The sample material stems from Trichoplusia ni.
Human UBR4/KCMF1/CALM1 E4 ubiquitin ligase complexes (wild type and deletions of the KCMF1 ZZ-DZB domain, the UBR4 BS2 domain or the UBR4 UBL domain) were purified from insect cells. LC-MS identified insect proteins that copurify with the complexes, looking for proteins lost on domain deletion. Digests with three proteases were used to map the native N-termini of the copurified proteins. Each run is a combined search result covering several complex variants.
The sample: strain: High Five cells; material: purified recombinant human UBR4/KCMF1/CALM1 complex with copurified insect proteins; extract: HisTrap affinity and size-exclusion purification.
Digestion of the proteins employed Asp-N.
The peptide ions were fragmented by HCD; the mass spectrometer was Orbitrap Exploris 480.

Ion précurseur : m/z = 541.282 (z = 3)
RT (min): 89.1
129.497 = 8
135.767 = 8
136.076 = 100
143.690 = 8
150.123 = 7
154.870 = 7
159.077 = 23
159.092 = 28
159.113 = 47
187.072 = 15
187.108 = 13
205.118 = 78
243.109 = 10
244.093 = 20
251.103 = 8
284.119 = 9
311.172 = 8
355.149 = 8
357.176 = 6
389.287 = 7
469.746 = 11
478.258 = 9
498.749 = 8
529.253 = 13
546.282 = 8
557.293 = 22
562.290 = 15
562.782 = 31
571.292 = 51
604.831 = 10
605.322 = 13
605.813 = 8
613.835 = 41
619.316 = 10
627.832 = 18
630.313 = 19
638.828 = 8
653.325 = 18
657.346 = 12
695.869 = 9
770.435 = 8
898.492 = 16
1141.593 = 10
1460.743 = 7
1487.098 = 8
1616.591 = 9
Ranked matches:
#1 DAWRKIQNEIYSV | 99%
Mods: none
Molecular formula: C73H112N20O22
Monoisotopic mass: 1620.8260 Da
Protein: Large ribosomal subunit protein uL16 (LOC113504531, A0A7E5WQP8)
Position in protein: 207-219
Species: Trichoplusia ni
Neutral mass: 1620.824 Da
Residues the ladder does not order: D1-A2, W3-R4, N8-E9, S12-V13
Fragment matches:
205.118,y2
187.072,b2
529.253,b4
657.346,b5
770.435,b6
898.492,b7
571.292,b9²⁺
627.832,b10²⁺
187.108,y2-H2O
562.290,b9-H2O²⁺
562.782,b9-NH3²⁺
619.316,b10-NH3²⁺
159.077,a2
243.109,QN internal
244.093,NE internal
251.103,YS internal
357.176,NEI internal
136.076,imm(Y)
159.092,imm(W)